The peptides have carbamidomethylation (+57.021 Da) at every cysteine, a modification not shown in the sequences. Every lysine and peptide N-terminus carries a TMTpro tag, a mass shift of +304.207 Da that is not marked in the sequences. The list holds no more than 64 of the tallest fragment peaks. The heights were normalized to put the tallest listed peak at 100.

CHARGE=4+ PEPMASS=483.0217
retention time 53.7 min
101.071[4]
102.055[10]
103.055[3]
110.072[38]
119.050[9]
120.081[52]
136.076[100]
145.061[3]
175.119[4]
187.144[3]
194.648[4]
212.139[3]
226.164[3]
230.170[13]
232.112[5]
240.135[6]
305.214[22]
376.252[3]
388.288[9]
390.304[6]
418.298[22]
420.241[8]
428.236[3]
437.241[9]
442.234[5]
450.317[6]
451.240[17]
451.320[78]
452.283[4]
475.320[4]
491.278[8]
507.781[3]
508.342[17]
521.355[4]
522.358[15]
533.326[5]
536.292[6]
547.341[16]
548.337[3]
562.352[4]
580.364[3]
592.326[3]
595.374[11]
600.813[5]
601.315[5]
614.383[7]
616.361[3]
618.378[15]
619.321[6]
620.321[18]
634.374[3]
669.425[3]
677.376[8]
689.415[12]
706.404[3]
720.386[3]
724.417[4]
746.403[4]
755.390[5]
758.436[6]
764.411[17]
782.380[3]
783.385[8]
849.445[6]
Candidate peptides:
1. LEAACVGTVESGK (0.99)
Calculated mass: 1928.0534 Da
Matched intensity: 33%
Backbone bonds with an ion: 10 of 12
Peak identities:
102.055 → immonium E
226.164 → y1++
305.214 → cleaved tag
390.304 → a1
418.298 → b1
451.320 → y1
491.278 → y7++
508.342 → y2
547.341 → b2
595.374 → y3
618.378 → b3
689.415 → b4
706.404 → y4-H2O
724.417 → y4
849.445 → b5

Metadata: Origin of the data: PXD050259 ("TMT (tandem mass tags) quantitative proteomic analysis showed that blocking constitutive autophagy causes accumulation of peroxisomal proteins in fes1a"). The sample under study is from Arabidopsis thaliana. Experimental condition: material: seedlings; medium: MS solid medium. The sample was digested using trypsin. Spectra from Q Exactive HF, fragmentation method HCD.